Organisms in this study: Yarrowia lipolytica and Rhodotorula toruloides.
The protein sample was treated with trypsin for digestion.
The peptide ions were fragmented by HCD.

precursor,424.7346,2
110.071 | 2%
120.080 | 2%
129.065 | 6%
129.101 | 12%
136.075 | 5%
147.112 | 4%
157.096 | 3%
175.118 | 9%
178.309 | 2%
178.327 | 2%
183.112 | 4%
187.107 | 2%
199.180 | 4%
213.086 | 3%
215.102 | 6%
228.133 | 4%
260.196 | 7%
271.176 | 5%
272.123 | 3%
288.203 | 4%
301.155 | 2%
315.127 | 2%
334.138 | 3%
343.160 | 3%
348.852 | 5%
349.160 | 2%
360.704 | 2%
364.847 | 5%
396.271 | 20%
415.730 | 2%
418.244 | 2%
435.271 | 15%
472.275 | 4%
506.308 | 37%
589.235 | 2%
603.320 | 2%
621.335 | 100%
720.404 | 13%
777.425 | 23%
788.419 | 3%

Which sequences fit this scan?
* AGVDAFIR, probability 0.99

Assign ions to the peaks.
mz,ion
120.080,imm. F
129.065,b2+
129.101,internal-GV-CO
157.096,internal-GV
175.118,y1+
187.107,internal-VD-CO
215.102,internal-VD
228.133,b3+
271.176,y2-NH3+
272.123,internal-GVD
288.203,y2+
334.138,internal-DAF
343.160,b4+
360.704,y6++
415.730,parent-H2O++
418.244,y3-NH3+
435.271,y3+
506.308,y4+
603.320,y5-H2O+
621.335,y5+
720.404,y6+
777.425,y7+

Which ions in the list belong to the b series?
b2, b3 and b4.

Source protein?
2,4-dienoyl-CoA reductase [(3E)-enoyl-CoA-producing] (FGENESH: predicted gene_3.418, A0A0K3CFX8, Rhodotorula toruloides), residues 430 to 437 (shared; other genes: 1).

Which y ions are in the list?
y1, y2, y3, y4, y5, y6 and y7.